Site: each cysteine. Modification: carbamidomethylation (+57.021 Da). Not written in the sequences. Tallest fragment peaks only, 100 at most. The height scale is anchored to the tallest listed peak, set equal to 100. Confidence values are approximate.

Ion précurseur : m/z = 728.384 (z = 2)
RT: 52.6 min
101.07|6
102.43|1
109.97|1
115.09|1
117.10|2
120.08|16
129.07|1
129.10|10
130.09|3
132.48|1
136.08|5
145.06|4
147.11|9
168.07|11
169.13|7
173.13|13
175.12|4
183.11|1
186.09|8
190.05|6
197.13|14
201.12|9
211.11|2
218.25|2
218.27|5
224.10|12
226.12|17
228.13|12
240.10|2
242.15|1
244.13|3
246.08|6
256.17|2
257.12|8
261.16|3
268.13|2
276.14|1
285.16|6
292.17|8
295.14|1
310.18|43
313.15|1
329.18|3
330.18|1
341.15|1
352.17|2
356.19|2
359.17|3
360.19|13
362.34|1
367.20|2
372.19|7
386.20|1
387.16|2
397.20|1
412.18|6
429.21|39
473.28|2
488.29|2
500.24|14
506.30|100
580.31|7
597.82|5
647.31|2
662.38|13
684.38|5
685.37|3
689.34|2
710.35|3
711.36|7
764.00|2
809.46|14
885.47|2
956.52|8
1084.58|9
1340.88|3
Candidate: (+43.01)-TVQGAFFGVPVYK
Assignment confidence: fairly high, 90%
Modified residues: carbamylation on the N-terminus; Molecular formula: C70H102N16O18; Calculated monoisotopic mass: 1454.7558 Da; Precursor neutral mass: 1454.753 Da
Annotated peaks:
- y1, 147.11
- y2, 310.18
- y4, 506.30
- y6, 662.38
- y7, 809.46
- y8, 956.52
- y10, 1084.58
- b1, 145.06
- b2, 244.13
- b3, 372.19
- b4, 429.21
- b5, 500.24
- b6, 647.31
- y1-H2O, 129.10
- y1-NH3, 130.09
- y2-H2O, 292.17
- y4-H2O, 488.29
- b2-H2O, 226.12
- b4-NH3, 412.18
- internal GA, 129.07
- internal VP-CO, 169.13
- internal QG, 186.09
- internal VP, 197.13
- internal VQ, 228.13
- internal QGA, 257.12
- internal GAF, 276.14
- internal VQG, 285.16
- internal FF, 295.14
- internal FFG, 352.17
- internal VQGA, 356.19
- internal PVY, 360.19
- imm Q, 101.07
- imm F, 120.08
- imm Y, 136.08

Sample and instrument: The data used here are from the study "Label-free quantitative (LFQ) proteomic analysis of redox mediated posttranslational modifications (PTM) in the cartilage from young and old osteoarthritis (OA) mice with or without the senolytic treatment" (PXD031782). Organism: Mus musculus. The study asks whether intra-articular senolytic treatment (UBX0101, a p53/MDM2 interaction inhibitor) changes oxidative post-translational modifications (advanced glycation and lipoxidation end products) and protein abundance in knee joint cartilage of young and aged mice with surgically induced osteoarthritis. Young (10 week) and aged (19 month) male mice received anterior cruciate ligament transection and then vehicle or UBX0101 injections, and cartilage proteins were analysed by label-free proteomics. Cartilage digested with hyaluronidase and collagenase, sequential 1 M NaCl then guanidine HCl extraction, SDS-PAGE and trypsin digestion; label-free LC-MS/MS on Q Exactive HF with open search for oxidative PTMs. Digestion enzyme: trypsin. Analysis was carried out on Q Exactive HF.